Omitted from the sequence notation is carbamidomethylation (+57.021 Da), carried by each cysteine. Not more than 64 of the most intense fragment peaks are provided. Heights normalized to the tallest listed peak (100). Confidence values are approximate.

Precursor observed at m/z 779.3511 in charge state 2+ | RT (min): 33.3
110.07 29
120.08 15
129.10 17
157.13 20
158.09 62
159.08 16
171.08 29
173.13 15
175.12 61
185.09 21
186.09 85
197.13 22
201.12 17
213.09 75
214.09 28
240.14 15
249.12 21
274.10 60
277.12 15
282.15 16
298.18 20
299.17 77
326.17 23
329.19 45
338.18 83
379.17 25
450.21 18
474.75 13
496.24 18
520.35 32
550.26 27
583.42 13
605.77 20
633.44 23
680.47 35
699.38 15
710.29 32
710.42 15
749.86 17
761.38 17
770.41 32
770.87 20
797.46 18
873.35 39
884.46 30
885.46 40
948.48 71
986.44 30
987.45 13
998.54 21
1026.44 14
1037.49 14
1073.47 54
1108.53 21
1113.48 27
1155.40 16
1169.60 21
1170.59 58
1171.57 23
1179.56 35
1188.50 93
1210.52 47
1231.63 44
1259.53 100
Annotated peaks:
158.09 a2
175.12 y1
186.09 b2
274.10 AN(+0.98)S internal
282.15 b3-NH3
299.17 b3
338.18 y2
550.26 y4
710.29 y5
873.35 y6
986.44 y7
1073.47 y8
1188.50 y9
1259.53 y10
Assignment: NALAN(+0.98)SLYCPDYR (high)
Mods: deamidation on N5 | Theoretical neutral mass: 1556.6929 Da | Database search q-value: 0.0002 | Residues the ladder does not order: N1-A2, P10-D11

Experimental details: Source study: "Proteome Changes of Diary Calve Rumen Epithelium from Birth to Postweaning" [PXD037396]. The sample under study is from Bos taurus. The study follows how the rumen epithelium of dairy calves changes in protein make-up from birth to after weaning. Male Holstein calves were sampled at day 0, 30, 60 and 90 of age, five per age. Their rumen epithelium was profiled by label-free shotgun proteomics. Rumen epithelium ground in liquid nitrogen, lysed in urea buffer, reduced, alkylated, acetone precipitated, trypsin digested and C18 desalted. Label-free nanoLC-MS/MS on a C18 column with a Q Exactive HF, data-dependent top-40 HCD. Sample conditions: strain: Holstein; material: rumen epithelium. Peptides were generated by digestion with trypsin. Tandem mass spectra were obtained on Q Exactive HF by means of HCD fragmentation.